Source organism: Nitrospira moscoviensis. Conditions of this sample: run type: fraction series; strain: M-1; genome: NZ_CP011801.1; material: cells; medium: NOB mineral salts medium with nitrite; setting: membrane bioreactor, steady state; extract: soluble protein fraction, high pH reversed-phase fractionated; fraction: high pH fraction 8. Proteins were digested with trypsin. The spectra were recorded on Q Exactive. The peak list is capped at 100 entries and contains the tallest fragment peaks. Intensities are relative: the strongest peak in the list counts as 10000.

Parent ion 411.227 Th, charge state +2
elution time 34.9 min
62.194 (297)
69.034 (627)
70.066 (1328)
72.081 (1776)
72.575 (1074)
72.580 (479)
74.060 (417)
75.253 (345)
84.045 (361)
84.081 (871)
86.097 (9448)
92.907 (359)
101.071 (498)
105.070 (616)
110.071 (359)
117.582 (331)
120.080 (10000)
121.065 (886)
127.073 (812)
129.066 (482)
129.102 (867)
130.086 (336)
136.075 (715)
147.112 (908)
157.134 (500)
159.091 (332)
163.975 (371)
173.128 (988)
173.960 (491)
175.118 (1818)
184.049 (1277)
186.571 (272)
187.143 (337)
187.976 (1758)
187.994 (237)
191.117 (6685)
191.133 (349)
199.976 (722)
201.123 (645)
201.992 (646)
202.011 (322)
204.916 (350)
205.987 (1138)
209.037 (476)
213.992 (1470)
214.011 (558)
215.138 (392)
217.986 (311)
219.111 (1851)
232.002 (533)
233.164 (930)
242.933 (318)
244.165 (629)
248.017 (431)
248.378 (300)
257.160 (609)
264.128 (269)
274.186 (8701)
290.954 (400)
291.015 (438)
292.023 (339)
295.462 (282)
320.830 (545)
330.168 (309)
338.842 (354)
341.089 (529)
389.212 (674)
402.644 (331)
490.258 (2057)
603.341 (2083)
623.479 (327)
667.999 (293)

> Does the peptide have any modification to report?
No, there is none to report.

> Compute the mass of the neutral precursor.
Mass (neutral) 820.439 Da, computed as (m/z − 1.00728) × 2.

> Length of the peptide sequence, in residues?
A total of 7 residues.

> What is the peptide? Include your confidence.
1. AFITDVR	0.99

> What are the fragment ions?
y1 +R 175.118, y2 +V 274.186, y3 +D 389.212, y4 +T 490.258, y5 +I 603.341, b2 +AF 219.111, y2-NH3 257.160, a2 191.117, int(IT-CO) 187.143, int(IT) 215.138, immonium V 72.081, immonium T 74.060, immonium L/I 86.097, immonium F 120.080

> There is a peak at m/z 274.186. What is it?
That's y2 at m/z 274.186, in other words the last 2 residues (VR), charge 1+.